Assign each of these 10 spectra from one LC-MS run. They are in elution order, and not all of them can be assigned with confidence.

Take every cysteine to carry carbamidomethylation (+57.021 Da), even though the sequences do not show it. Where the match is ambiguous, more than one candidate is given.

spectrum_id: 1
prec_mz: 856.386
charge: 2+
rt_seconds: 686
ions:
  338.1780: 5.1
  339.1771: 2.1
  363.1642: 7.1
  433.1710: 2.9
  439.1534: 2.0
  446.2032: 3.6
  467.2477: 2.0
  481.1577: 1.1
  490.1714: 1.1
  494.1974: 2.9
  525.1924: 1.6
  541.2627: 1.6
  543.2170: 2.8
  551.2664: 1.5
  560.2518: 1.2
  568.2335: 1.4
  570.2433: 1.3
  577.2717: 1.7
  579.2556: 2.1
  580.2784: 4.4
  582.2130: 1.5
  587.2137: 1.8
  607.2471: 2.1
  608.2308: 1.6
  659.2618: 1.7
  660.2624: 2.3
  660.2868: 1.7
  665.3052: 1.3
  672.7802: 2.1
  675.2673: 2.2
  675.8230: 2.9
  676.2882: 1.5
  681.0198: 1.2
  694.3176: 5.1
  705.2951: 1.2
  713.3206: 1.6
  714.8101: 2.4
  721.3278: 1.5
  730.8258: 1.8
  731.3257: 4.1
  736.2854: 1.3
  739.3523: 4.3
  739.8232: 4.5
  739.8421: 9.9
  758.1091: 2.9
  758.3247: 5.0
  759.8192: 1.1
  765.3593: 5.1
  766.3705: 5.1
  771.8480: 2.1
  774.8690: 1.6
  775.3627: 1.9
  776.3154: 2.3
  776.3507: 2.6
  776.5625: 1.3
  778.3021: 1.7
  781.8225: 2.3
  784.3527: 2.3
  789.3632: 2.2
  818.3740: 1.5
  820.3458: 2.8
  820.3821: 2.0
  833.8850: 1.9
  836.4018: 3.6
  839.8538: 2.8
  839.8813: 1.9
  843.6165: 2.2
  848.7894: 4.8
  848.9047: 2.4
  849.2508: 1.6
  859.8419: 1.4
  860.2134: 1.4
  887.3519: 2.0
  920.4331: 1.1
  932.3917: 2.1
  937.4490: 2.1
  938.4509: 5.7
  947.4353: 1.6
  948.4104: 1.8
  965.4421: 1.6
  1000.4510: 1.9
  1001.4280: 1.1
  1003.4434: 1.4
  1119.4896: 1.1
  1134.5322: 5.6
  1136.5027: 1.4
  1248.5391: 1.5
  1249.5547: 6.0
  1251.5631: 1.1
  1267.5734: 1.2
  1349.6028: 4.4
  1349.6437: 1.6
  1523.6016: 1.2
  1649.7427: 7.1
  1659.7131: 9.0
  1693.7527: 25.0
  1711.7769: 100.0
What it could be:
  YAQTNNT[Dehydrated]TAANNQYR (prob. 60%)
  YAQT[Dehydrated]NNTTAANNQYR (prob. 25%)
  YAQTNNTT[Dehydrated]AANNQYR (prob. 5%)
Localization is not certain.
Explained peaks (best match): 338.1780 y(2) | 363.1642 b(3) | 446.2032 b(4)-H2O | 560.2518 b(5)-H2O | 580.2784 y(4) | 675.2673 b(6)-NH3 | 694.3176 y(5) | 730.8258 y(13)-NH3++ | 739.3523 y(13)++ | 758.3247 b(7)-NH3 | 765.3593 y(6) | 774.8690 y(14)++ | 836.4018 y(7) | 920.4331 y(8)-NH3 | 937.4490 y(8) | 947.4353 b(9) | 1000.4510 b(10)-H2O | 1001.4280 b(10)-NH3 | 1003.4434 y(9)-NH3 | 1134.5322 y(10) | 1349.6028 y(12) | 1711.7769 p

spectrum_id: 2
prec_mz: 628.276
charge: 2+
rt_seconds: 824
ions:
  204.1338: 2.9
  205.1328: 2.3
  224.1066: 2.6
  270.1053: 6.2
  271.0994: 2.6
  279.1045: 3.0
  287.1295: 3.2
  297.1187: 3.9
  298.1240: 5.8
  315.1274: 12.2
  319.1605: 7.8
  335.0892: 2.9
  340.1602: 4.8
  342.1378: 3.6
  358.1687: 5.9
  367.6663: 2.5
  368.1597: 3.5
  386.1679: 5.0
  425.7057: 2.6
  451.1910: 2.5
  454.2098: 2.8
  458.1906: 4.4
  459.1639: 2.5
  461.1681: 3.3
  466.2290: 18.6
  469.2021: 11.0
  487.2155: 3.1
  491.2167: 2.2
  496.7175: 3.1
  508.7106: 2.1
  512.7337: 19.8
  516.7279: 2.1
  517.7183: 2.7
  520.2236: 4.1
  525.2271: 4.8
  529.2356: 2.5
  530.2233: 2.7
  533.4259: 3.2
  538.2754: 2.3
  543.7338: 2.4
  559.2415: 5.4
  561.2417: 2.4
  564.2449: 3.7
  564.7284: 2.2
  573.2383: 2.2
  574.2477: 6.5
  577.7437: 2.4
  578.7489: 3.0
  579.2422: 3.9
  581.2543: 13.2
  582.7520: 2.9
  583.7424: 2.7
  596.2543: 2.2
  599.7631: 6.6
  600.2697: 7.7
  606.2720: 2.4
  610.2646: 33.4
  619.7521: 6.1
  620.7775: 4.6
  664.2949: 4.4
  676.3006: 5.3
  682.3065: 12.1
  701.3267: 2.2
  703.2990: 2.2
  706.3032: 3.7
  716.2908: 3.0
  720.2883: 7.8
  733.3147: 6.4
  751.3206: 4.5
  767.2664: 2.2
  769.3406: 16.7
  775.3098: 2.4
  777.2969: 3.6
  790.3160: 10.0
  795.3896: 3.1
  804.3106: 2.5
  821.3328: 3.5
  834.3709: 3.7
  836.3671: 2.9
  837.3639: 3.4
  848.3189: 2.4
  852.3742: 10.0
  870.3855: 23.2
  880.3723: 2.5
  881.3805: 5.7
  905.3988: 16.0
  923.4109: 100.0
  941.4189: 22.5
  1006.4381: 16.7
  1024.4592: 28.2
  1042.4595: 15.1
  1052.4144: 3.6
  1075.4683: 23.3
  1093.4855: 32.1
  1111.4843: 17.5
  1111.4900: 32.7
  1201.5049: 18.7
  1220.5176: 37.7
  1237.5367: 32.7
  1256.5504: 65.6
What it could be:
  GSST[Dehydrated]ATSTDFDGK (prob. 75%)
  GSS[Dehydrated]TATSTDFDGK (prob. 10%)
  other (prob. 15%)
Localization is not certain.
Explained peaks (best match): 204.1338 y(2) | 297.1187 b(4)-H2O | 315.1274 b(4) | 319.1605 y(3) | 358.1687 a(5) | 368.1597 b(5)-H2O | 386.1679 b(5) | 466.2290 y(4) | 469.2021 b(6)-H2O | 487.2155 b(6) | 512.7337 y(10)++ | 574.2477 b(7) | 581.2543 y(5) | 599.7631 y(12)++ | 600.2697 y(12)++ 13C | 619.7521 p-NH3++ | 664.2949 y(6)-H2O | 682.3065 y(6) | 751.3206 y(7)-H2O | 769.3406 y(7) | 790.3160 b(9) | 852.3742 y(8)-H2O | 870.3855 y(8) | 923.4109 y(9)-H2O | 941.4189 y(9) | 1006.4381 y(10)-H2O | 1024.4592 y(10) | 1052.4144 b(11) | 1093.4855 y(11)-H2O | 1111.4900 y(11)

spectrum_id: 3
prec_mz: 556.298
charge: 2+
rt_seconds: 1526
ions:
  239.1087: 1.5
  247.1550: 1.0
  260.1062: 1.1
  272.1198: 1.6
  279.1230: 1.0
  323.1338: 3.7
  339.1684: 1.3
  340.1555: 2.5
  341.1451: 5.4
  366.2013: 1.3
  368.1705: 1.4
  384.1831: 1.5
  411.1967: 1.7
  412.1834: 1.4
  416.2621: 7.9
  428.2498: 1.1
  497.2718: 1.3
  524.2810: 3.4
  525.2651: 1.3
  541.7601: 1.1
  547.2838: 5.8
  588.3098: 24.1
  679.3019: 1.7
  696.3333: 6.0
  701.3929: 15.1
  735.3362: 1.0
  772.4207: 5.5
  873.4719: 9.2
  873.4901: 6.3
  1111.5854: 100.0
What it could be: unidentified

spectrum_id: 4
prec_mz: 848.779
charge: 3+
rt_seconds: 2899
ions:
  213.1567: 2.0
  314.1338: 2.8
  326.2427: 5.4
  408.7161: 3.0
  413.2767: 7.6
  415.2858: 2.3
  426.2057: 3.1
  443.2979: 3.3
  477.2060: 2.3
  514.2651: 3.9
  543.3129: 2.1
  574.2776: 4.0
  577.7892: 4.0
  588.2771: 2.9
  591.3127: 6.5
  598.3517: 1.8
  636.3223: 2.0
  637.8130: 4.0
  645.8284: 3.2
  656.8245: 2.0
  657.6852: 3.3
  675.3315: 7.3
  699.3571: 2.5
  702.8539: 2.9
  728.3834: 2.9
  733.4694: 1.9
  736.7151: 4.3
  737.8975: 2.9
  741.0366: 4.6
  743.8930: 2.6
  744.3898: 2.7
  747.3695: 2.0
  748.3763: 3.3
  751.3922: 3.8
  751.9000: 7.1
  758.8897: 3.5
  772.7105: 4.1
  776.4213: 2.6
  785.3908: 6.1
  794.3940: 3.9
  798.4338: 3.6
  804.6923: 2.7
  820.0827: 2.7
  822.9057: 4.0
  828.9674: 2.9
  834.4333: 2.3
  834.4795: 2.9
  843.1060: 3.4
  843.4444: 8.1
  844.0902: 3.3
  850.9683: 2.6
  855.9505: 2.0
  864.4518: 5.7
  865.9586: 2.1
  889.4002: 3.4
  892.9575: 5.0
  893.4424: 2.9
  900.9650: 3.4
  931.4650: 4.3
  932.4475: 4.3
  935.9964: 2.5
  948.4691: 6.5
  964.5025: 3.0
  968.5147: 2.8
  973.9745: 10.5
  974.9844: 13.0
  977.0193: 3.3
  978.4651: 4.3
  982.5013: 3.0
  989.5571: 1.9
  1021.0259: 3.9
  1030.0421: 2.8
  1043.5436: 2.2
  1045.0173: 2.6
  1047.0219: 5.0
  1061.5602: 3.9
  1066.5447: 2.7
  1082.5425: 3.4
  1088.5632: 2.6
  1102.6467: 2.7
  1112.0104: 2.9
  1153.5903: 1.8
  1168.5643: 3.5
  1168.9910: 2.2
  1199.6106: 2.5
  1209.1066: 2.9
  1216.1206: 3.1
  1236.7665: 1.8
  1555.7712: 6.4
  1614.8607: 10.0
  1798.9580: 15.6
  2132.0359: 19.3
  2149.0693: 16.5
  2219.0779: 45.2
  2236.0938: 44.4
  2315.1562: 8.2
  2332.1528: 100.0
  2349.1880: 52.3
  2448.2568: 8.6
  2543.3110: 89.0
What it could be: not identified

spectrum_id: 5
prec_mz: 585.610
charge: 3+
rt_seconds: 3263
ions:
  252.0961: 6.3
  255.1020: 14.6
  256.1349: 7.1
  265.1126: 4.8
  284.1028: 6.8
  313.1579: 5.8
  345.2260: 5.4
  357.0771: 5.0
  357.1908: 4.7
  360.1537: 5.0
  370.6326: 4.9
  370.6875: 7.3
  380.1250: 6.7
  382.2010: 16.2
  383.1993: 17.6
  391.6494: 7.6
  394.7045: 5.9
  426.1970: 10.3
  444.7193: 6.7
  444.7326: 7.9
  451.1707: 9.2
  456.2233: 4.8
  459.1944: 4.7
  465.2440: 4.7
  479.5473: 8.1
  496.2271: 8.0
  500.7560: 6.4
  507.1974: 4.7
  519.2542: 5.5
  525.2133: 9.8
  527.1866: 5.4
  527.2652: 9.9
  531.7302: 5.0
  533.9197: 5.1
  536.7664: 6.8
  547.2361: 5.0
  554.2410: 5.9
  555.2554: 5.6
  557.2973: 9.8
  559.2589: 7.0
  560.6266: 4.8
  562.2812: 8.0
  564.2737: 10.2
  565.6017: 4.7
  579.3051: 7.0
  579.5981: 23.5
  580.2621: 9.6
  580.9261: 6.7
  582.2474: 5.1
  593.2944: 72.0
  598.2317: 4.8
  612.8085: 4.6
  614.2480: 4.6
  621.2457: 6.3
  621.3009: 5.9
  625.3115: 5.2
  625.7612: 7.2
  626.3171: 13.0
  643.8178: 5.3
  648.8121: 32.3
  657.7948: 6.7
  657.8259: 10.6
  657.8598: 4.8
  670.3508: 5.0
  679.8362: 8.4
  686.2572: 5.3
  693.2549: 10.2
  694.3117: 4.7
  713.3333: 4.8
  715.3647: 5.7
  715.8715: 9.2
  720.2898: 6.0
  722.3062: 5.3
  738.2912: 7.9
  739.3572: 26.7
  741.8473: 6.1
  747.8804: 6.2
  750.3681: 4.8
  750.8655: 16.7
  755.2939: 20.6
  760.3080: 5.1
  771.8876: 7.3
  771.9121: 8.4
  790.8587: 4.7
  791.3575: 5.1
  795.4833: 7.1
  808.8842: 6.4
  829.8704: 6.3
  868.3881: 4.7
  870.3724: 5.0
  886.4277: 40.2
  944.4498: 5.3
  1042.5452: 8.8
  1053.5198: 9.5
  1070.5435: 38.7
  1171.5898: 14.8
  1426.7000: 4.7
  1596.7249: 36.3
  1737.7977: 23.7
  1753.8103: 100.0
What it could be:
  GTNWQ[Ammonia-loss]DAIFNNHAQR (prob. 40%)
  other (prob. 60%)
Explained peaks: 313.1579 y(5)++ | 357.1908 y(3)-NH3 | 459.1944 b(4) | 527.1866 int NWQ[Ammonia-loss]D | 527.2652 y(9)-NH3++ | 579.5981 p-H2O+++ | 593.2944 y(10)++ | 625.3115 y(5) | 648.8121 y(11)++ | 738.2912 b(7)-H2O | 739.3572 y(6) | 741.8473 y(12)++ | 790.8587 b(14)++ | 791.3575 b(14)++ 13C | 886.4277 y(7) | 1053.5198 y(9)-NH3 | 1070.5435 y(9) | 1596.7249 y(13)

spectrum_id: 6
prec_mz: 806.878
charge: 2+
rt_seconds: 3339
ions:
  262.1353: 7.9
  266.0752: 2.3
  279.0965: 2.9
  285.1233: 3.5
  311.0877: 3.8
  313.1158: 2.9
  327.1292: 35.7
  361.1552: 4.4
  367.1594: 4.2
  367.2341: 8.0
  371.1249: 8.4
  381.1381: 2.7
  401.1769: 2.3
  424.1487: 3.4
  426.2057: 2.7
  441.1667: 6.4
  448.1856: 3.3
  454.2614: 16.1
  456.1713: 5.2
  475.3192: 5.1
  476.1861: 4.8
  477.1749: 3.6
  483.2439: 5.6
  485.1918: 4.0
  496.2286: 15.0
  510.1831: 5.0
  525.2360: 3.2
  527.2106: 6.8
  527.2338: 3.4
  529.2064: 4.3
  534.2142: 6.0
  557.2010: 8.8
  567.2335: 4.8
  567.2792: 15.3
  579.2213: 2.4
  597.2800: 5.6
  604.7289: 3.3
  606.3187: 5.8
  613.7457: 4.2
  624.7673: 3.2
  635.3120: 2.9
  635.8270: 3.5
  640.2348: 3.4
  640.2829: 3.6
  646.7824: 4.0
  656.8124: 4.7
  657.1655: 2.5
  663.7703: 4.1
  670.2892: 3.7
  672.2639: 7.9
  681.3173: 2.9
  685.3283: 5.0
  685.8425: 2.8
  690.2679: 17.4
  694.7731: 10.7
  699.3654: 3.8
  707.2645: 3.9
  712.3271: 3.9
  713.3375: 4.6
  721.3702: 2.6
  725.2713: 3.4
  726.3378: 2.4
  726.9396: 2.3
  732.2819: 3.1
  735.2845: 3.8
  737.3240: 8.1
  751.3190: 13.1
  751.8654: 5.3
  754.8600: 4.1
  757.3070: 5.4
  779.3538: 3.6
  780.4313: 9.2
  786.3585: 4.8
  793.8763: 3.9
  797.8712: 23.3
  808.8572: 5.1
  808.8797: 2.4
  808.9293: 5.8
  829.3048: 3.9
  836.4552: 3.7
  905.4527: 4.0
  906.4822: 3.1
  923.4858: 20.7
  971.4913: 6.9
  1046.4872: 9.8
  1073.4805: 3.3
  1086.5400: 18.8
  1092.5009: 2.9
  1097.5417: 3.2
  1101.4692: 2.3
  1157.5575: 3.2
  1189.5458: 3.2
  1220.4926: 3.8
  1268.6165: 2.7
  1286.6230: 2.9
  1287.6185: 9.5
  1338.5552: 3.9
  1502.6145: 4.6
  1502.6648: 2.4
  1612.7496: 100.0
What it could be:
  NET[Dehydrated]EAYSGLVAAYDK (prob. 70%)
  NE[Dehydrated]TEAYSGLVAAYDK (prob. 10%)
  NETE[Dehydrated]AYSGLVAAYDK (prob. 10%)
Localization is not certain.
Explained peaks (best match): 262.1353 y(2) | 327.1292 b(3) | 456.1713 b(4) | 510.1831 b(5)-NH3 | 527.2106 b(5) | 567.2792 y(5) | 635.3120 y(12)-NH3++ | 672.2639 b(6)-H2O | 685.3283 y(13)++ | 690.2679 b(6) | 797.8712 p-H2O++ | 836.4552 y(8) | 923.4858 y(9) | 1046.4872 b(10) | 1086.5400 y(10) | 1268.6165 y(12)-H2O | 1286.6230 y(12) | 1612.7496 p

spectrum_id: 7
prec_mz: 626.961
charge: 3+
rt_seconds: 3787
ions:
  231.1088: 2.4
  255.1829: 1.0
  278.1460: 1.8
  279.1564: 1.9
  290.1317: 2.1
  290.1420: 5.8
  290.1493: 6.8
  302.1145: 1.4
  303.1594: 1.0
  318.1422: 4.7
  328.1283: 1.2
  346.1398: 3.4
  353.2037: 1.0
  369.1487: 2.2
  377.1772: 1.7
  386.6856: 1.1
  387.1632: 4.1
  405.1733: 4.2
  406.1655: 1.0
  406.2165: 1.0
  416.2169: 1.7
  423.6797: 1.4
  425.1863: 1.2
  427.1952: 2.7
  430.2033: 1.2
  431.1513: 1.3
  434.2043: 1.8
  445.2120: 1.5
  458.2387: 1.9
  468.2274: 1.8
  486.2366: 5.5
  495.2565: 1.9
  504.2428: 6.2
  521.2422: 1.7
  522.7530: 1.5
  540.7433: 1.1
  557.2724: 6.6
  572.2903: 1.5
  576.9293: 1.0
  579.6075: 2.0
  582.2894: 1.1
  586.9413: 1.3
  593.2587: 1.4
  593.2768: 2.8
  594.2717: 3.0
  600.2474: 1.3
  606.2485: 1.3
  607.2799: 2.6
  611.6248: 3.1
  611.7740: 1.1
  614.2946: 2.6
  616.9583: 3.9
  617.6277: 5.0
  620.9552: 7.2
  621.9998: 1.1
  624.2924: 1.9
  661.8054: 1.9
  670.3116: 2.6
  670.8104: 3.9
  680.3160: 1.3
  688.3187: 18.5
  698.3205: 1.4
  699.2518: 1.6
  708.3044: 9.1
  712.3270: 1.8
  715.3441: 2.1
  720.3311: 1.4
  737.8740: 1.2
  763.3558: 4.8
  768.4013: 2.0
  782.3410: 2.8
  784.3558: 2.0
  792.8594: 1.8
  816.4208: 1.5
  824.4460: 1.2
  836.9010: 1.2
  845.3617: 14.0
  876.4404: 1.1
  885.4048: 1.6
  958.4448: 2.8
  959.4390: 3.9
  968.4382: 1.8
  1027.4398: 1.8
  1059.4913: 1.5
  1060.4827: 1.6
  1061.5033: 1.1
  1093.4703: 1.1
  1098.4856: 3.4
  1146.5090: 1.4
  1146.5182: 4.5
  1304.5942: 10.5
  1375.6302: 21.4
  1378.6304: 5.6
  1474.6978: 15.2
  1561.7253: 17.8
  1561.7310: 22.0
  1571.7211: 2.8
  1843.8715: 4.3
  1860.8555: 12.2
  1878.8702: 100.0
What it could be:
  ST[Dehydrated]FSVAGTSTLHDWEMK (prob. 45%)
  S[Dehydrated]TFSVAGTSTLHDWEMK (prob. 30%)
  STFS[Dehydrated]VAGTSTLHDWEMK (prob. 10%)
Localization is not certain.
Explained peaks (best match): 290.1493 a(3) | 318.1422 b(3) | 346.1398 y(5)-NH3++ | 387.1632 b(4)-H2O | 405.1733 b(4) | 486.2366 b(5)-H2O | 504.2428 b(5) | 521.2422 y(8)-H2O++ | 557.2724 b(6)-H2O | 593.2768 y(4) | 614.2946 b(7)-H2O | 620.9552 p-H2O+++ | 624.2924 y(10)++ | 688.3187 y(12)++ | 708.3044 y(5) | 715.3441 b(8)-H2O | 845.3617 y(6) | 958.4448 y(7) | 1059.4913 y(8) | 1146.5182 y(9) | 1304.5942 y(11) | 1375.6302 y(12) | 1474.6978 y(13) | 1561.7310 y(14) | 1878.8702 p

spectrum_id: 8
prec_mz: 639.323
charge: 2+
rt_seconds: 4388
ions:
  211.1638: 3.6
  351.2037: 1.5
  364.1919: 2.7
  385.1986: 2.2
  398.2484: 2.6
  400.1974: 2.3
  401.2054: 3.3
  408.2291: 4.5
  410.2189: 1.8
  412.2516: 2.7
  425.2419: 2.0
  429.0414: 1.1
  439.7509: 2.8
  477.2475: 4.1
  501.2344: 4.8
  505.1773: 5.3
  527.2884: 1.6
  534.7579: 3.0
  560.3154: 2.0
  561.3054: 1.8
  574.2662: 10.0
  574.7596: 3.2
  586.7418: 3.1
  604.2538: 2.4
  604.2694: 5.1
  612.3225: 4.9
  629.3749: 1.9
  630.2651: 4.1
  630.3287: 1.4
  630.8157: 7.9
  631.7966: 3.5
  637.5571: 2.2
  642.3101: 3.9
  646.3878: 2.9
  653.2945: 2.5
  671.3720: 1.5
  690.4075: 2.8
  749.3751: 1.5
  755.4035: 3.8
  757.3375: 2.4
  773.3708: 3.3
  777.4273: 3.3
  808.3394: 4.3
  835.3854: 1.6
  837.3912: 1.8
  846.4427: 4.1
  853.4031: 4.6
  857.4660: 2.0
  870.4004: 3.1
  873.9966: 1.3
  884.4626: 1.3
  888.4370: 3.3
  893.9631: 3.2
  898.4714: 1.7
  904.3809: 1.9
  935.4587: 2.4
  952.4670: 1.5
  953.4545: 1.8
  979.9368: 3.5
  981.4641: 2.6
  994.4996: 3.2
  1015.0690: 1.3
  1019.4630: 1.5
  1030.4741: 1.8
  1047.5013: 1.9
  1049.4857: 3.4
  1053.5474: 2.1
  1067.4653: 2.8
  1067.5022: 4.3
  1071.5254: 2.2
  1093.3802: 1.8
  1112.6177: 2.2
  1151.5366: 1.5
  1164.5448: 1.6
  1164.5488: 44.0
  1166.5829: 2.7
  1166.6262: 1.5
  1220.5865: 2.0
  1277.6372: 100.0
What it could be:
  IPDVSKDDFNK (prob. 99%)
Explained peaks: 408.2291 y(3) | 425.2419 b(4) | 574.2662 y(10)-NH3++ | 630.3287 p-H2O++ | 630.8157 p-NH3++ | 642.3101 int PDVSKD | 755.4035 b(7) | 835.3854 y(7)-H2O | 853.4031 y(7) | 935.4587 y(8)-NH3 | 952.4670 y(8) | 1049.4857 y(9)-H2O | 1067.5022 y(9) | 1164.5488 y(10) | 1277.6372 p

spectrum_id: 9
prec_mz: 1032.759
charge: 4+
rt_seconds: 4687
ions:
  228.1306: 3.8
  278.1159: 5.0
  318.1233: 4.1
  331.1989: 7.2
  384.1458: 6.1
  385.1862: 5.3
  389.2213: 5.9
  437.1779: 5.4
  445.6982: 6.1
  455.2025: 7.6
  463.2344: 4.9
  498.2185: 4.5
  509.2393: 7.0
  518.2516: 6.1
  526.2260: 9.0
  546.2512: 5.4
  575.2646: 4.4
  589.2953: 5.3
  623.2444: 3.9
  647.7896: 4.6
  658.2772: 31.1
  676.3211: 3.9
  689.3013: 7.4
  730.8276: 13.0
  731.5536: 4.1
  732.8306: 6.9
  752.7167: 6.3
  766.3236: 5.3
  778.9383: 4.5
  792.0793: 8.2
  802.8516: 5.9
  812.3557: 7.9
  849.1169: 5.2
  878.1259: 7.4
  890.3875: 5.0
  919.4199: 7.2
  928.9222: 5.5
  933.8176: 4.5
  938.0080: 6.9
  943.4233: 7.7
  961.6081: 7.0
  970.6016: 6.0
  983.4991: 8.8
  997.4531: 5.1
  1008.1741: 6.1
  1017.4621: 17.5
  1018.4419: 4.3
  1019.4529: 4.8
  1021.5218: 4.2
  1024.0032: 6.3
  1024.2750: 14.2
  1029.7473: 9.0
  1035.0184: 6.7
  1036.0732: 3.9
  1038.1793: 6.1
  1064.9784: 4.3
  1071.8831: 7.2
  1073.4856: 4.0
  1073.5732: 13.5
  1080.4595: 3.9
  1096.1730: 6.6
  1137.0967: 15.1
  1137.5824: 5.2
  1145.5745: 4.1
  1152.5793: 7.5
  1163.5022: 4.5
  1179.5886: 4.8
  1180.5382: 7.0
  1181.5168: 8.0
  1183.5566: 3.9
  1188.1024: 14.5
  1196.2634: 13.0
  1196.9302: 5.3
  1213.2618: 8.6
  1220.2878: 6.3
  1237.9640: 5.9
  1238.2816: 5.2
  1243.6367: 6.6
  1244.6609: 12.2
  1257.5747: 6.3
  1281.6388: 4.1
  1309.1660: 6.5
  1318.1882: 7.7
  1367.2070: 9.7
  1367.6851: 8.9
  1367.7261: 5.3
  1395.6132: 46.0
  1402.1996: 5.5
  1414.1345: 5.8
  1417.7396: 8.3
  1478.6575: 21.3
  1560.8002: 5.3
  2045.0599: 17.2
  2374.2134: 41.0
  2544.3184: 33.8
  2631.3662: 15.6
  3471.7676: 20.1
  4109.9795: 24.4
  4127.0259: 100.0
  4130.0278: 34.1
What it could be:
  TGAGNAADPYVYNTTSGITQTSSIN[Deamidated]SHDWFGALINLNKK (prob. 70%)
  other (prob. 30%)
Explained peaks: 384.1458 b(5)-NH3 | 389.2213 int FGAL | 526.2260 b(7)-NH3 | 658.2772 b(8) | 849.1169 y(23)+++ | 878.1259 y(24)+++ | 970.6016 y(9) | 983.4991 y(27)+++ | 1017.4621 b(11) | 1137.5824 y(20)++ | 1163.5022 b(12)-NH3 | 1179.5886 y(21)-NH3++ | 1180.5382 b(12) | 1188.1024 y(21)++ | 1244.6609 y(22)++ | 1367.2070 y(25)++ | 1395.6132 b(14) | 1417.7396 y(26)++ | 1478.6575 b(15)-H2O | 2045.0599 y(18)

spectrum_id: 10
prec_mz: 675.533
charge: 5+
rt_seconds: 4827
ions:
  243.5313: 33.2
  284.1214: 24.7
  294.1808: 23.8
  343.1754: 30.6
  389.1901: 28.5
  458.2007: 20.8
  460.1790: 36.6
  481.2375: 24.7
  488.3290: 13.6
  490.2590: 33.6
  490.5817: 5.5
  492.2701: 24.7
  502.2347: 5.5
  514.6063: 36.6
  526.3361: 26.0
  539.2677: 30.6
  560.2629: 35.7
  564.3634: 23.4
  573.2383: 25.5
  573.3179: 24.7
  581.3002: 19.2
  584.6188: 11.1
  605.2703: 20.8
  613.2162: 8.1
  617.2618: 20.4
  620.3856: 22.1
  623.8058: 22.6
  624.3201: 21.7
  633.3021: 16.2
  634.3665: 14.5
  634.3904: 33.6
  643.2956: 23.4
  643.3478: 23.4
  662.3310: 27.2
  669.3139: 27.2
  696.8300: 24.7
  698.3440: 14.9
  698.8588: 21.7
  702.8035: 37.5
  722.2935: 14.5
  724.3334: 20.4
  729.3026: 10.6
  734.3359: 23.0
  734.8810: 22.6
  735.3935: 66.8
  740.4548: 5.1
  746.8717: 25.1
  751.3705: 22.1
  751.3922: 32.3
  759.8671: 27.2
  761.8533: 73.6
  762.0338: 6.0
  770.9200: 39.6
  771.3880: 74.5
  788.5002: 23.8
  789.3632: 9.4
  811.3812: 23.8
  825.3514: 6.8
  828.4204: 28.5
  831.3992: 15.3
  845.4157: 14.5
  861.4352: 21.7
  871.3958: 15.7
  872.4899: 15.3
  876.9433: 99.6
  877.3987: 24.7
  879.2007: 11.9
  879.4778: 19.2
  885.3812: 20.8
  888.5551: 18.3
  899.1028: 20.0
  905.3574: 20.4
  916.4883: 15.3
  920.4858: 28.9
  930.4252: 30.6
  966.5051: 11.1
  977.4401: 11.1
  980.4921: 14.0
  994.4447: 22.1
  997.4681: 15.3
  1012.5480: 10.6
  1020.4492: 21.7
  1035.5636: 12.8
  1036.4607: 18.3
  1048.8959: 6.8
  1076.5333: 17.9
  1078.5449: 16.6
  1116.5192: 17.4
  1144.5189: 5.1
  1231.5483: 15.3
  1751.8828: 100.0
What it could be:
  YKWSVSGDREDAAGVPDAPSHFQHTAGLVFK picked at isotope +1 (prob. 50%)
  other (prob. 50%)
Explained peaks: 294.1808 y(2) | 490.2590 y(13)+++ | 492.2701 y(9)-NH3++ | 634.3904 y(6) | 724.3334 b(13)-H2O++ | 734.8810 y(13)++ | 751.3705 b(6) | 761.8533 b(14)++ | 811.3812 b(15)++ | 872.4899 y(8) | 1036.4607 b(20)-NH3++ | 1751.8828 y(16)

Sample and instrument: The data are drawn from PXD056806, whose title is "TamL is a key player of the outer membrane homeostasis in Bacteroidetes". organism=Flavobacterium johnsoniae. Conditions of this sample: medium: CYE medium. For digestion, trypsin was used. Instrument for these spectra: timsTOF Pro.